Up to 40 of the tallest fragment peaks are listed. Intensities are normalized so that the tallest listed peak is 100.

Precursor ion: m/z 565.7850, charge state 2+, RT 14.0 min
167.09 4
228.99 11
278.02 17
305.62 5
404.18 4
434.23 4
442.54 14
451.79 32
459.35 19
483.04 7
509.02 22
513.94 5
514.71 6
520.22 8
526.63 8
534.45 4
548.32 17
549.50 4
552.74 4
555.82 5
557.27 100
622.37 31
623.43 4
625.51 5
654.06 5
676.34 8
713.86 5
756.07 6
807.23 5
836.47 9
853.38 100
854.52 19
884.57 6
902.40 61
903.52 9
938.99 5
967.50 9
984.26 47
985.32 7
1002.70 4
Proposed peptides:
#1 NNPERLEMK (confidence 0.99)
Modifications: none
Formula: C46H79N15O16S
Theoretical neutral mass: 1129.5550 Da
Mass error: +0.4 ppm
Intensity explained: 54%
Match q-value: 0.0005
Protein match: Large ribosomal subunit protein bL33 (rpmG, A0A2T5IQ46)
Peak labels: 228.99 is b2, 278.02 is y2, 451.79 is y7^2+, 509.02 is y8^2+, 520.22 is y4, 676.34 is y5, 853.38 is b7, 854.52 is b7 isotope, 902.40 is y7, 903.52 is y7 isotope, 967.50 is b8-NH3, 984.26 is b8, 985.32 is b8 isotope

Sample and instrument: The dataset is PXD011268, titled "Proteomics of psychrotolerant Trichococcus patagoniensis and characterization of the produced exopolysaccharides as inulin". Sampled organism(s): Trichococcus patagoniensis. Sample details: strain: DSM 18806T; material: cells; treatment: growth at 30 °C; extract: French press lysate, in-gel tryptic digest; fraction: gel slice d. Enzyme: trypsin. Measured on LTQ Orbitrap (CID). Expect fragment mass errors of up to 0.5 m/z.